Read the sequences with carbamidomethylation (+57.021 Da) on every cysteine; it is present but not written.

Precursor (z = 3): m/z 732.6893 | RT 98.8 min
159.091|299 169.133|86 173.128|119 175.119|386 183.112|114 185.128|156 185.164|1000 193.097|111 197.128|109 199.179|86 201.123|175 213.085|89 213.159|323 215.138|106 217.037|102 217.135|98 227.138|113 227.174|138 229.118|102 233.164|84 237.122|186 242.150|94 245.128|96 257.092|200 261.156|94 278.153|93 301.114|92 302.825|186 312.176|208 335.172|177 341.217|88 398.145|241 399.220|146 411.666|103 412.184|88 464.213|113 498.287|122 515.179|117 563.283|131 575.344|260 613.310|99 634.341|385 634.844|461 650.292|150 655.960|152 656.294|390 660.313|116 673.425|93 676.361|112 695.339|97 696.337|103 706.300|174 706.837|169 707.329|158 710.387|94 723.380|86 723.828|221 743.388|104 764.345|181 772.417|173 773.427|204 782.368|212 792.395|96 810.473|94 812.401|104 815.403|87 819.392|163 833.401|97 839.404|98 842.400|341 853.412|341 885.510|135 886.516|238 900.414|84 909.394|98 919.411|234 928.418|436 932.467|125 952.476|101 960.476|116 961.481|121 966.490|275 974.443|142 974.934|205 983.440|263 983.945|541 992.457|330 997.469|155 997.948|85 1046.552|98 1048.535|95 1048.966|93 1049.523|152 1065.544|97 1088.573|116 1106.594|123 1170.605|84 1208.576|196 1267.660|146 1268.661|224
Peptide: not identified

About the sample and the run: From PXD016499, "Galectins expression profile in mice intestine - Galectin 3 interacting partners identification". Sample organism: Mus musculus. Experimental condition: strain: C57BL/6; material: jejunum enterocytes. The proteins were cleaved with trypsin. Fragment ions were generated by HCD.